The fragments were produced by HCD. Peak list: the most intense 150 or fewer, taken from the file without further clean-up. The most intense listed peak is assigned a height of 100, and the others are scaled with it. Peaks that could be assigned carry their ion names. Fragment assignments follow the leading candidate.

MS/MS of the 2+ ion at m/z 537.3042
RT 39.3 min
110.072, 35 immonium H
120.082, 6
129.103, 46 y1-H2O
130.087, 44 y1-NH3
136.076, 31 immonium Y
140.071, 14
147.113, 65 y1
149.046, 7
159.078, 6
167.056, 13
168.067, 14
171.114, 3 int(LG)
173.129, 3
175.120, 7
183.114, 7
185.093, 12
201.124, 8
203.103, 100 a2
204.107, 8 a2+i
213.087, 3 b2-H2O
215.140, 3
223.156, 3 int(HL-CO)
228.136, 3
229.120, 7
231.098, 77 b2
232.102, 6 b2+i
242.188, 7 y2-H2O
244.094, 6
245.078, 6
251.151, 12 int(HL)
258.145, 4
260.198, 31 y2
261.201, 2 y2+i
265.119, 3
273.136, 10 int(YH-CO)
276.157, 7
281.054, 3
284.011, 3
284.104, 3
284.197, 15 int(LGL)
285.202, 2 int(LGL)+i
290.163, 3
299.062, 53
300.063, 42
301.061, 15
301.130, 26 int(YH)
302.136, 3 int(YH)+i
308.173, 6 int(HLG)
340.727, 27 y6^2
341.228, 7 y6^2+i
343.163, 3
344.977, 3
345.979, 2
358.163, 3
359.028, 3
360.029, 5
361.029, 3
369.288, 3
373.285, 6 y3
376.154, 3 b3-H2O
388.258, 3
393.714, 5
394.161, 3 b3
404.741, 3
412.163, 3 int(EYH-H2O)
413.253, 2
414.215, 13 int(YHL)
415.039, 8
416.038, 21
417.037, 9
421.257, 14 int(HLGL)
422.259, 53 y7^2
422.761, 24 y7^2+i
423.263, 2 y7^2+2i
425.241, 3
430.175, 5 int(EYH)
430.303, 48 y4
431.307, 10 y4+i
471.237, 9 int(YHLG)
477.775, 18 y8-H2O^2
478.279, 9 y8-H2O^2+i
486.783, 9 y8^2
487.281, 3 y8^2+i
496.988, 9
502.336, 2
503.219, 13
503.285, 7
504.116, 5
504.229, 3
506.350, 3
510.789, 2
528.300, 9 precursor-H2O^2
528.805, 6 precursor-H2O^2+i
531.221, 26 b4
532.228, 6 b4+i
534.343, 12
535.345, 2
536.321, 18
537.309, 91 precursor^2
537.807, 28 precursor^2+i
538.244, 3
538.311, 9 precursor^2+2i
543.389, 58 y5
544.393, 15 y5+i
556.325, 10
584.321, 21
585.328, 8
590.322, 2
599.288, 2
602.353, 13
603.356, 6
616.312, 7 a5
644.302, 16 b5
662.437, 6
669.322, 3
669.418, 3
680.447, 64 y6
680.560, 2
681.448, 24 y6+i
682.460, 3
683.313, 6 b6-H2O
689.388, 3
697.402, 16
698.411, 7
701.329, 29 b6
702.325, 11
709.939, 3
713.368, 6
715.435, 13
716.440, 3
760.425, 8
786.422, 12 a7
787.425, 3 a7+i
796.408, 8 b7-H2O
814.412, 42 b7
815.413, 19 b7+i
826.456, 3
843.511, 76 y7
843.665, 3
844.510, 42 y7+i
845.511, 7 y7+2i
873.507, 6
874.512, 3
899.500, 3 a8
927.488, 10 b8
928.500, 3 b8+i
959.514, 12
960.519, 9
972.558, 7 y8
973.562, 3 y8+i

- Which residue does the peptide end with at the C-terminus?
  Lysine, K.

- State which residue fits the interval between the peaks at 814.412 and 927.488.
  Observed 113.076, residue mass 113.084, matched to leucine or isoleucine (L/I).

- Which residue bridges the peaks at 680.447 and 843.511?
  The observed gap, 163.064, agrees with the residue mass of tyrosine (Y), 163.063.

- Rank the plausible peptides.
  TEYHLGLLK, probability 99%

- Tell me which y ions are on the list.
  y1, y2, y3, y4, y5, y6, y7 and y8.

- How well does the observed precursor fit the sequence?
  The expected m/z is 537.3031, making the error +2.0 ppm.

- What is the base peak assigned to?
  m/z 203.103 is assigned as a2, that is, the first 2 residues (TE), charge 1+, minus CO.